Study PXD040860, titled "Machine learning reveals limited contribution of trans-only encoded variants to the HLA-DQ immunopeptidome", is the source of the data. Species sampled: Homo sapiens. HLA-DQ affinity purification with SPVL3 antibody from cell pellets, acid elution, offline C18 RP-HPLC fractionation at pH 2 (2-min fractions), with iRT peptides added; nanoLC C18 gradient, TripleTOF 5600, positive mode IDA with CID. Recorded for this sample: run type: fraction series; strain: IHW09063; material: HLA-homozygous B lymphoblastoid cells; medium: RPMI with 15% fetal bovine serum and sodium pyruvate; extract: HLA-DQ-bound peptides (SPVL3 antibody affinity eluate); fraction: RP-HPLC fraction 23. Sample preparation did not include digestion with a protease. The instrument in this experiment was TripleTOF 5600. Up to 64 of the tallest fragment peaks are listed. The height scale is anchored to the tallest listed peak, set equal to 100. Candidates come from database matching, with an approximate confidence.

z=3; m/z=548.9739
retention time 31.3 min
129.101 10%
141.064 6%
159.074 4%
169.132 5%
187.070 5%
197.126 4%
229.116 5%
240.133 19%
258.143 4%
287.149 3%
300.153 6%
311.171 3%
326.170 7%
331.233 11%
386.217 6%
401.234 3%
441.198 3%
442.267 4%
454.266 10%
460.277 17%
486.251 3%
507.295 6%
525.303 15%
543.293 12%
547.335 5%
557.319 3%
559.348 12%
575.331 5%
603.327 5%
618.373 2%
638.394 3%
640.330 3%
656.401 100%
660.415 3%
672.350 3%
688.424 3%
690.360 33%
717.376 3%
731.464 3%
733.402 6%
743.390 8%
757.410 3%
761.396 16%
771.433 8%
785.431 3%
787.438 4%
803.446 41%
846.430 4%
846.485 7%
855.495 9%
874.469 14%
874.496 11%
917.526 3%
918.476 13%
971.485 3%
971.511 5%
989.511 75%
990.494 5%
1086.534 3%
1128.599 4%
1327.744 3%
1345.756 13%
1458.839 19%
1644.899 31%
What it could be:
* ADLFRGTLDPVEKAL | 99%
Mods: none
Theoretical neutral mass: 1643.8883 Da
Matched intensity: 71%
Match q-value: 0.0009
From protein: Heat shock cognate 71 kDa protein (HSPA8, P11142)
Species: Homo sapiens
Neutral mass: 1643.900 Da
Matched peaks: y_6 656.401; b_9 989.511; precursor 1644.899; EK-H2O internal 240.133; y_13 1458.839; y_4 460.277; b_7 761.396; PVEKA internal 525.303; b_8 874.469; y_12 1345.756; precursor-NH3+++ 543.293; y_5 559.348; y_3 331.233; PVEK internal 454.266; y_7 771.433; b_7-H2O 743.390; a_8 846.485; LDP internal 326.170; y_7++ 386.217; a_7 733.402; b_3 300.153; b_5 603.327; b_2 187.070; PV-CO internal 169.132; a_5 575.331; DL internal 229.116; EK internal 258.143; PV internal 197.126; a_2 159.074; y_14++ 787.438; y_4-H2O 442.267; y_6-H2O 638.394; y_12-H2O 1327.744; b_9-H2O 971.485; b_14++ 757.410; b_9-H2O++ 486.251; DPVE internal 441.198